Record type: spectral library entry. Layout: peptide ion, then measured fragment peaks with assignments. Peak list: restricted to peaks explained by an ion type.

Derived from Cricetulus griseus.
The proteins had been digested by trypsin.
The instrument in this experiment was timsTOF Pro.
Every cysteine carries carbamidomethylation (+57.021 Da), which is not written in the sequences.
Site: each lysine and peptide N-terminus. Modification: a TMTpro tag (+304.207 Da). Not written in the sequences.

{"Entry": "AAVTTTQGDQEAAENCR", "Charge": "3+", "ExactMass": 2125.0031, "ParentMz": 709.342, "peak_mz": [175.116, 376.251, 447.289, 449.191, 546.356, 578.232, 629.391, 647.404, 649.270, 720.308, 730.437, 748.454, 831.495, 849.352, 960.381, 977.411, 1092.440, 1149.463], "relInt": [53, 19, 80, 13, 100, 30, 24, 87, 64, 89, 35, 33, 12, 62, 24, 44, 13, 46], "ann": ["y1", "b1", "b2", "y3", "b3", "y4", "b4-H2O", "b4", "y5", "y6", "b5-H2O", "b5", "b6-H2O", "y7", "y8-NH3", "y8", "y9", "y10"]}
Confidence: 0.99

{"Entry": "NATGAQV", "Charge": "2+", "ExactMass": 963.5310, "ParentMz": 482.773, "peak_mz": [101.072, 229.116, 391.265, 419.257, 462.296, 490.295, 573.331, 591.340, 620.368, 630.356, 648.360, 691.402, 719.399], "relInt": [8, 8, 6, 100, 21, 40, 21, 42, 12, 13, 82, 11, 12], "ann": ["immonium Q", "y2-NH3", "a1", "b1", "a2", "b2", "b3-H2O", "b3", "a4", "b4-H2O", "b4", "a5", "b5"]}
Confidence: 0.95